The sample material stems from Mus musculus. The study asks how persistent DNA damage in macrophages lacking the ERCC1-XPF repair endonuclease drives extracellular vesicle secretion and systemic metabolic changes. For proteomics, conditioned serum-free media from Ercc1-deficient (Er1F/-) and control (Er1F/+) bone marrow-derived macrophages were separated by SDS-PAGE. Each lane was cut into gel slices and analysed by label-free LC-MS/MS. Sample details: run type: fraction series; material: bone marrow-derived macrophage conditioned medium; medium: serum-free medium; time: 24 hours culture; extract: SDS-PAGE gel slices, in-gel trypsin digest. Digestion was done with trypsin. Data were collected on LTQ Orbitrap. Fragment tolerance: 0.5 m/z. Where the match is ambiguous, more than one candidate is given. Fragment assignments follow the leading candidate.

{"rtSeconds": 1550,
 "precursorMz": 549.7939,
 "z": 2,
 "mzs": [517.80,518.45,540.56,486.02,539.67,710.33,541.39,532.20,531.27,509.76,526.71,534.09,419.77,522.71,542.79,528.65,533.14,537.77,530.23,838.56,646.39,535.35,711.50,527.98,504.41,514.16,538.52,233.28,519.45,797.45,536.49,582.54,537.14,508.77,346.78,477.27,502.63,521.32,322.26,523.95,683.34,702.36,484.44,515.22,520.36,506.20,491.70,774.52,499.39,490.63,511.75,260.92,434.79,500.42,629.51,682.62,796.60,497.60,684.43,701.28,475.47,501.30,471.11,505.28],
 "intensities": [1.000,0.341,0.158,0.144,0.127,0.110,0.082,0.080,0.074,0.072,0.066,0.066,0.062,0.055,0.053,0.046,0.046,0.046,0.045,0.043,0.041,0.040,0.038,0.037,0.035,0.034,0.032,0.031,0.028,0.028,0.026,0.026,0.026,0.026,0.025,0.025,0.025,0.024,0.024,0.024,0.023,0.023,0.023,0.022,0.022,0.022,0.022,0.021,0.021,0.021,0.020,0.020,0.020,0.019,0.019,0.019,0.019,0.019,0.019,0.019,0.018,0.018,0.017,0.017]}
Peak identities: 233.28 -> a2 | 322.26 -> y2 | 540.56 -> prec-H2O²⁺ | 646.39 -> b5-H2O | 710.33 -> y5 | 711.50 -> y5 isotope | 838.56 -> y6
Peptide matches:
- M(ox)LKQM(ox)LFR | fairly confident, 90%
Modified residues: oxidation on M1 and oxidation on M5
Monoisotopic mass: 1097.5726 Da
Bond coverage: 3 of 7
Source protein: Proteasome subunit beta type-7 (Psmb7, P70195)
Protein positions: 125-132
Taxon: Mus musculus
Neutral mass: 1097.573 Da
Order taken from the database: M1-L2, Q4-L6, F7-R8